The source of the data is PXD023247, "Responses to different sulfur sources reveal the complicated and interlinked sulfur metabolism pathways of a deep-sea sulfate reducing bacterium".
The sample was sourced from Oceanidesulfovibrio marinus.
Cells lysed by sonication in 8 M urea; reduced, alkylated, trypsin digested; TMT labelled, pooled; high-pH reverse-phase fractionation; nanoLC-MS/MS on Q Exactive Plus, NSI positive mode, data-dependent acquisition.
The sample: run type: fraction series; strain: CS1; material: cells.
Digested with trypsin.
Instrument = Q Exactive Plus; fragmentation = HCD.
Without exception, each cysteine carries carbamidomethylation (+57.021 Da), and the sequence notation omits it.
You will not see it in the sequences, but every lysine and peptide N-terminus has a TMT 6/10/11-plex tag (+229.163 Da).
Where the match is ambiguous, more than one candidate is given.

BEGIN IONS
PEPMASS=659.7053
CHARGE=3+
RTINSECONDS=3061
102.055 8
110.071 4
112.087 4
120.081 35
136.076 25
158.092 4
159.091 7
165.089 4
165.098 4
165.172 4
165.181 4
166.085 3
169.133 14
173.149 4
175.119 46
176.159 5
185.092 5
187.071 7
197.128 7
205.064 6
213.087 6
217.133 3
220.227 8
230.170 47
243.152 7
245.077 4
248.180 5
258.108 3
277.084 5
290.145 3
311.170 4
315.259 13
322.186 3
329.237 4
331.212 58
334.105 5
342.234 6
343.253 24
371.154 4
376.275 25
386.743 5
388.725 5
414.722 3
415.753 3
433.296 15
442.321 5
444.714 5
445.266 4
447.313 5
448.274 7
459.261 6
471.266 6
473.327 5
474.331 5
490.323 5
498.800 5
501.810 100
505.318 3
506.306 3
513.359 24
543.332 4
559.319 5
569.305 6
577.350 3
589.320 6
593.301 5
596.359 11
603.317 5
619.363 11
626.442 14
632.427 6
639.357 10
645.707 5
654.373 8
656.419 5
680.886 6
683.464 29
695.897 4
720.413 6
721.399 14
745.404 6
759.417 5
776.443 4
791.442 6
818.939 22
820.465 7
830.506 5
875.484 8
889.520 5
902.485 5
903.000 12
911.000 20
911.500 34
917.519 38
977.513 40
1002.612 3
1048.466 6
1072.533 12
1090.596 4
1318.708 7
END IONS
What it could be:
#1 VLALGM[+15.9949]ETPVNTAIFR, probability 99%
Modified residues: oxidation on M6
Elemental formula: C86[13C]4H150N21[15N]O25S
Theoretical neutral mass: 1976.0968 Da
Intensity explained: 28%
Bonds covered: 12 of 15
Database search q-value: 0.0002
Order taken from the database: E7-T8, N11-T12, A13-I14
Fragment assignments:
- y1, 175.119
- y2, 322.186
- y4, 506.306
- y6, 721.399
- y7, 820.465
- y8, 917.519
- y8^2, 459.261
- b1, 329.237
- b2, 442.321
- b3, 513.359
- b4, 626.442
- b5, 683.464
- b6, 830.506
- y1-NH3, 158.092
- int. PVN, 311.170
- int. GM[+15.9949]E, 334.105
- imm(E), 102.055
- imm(R-NH3), 112.087
- imm(F), 120.081
- tag ion, 230.170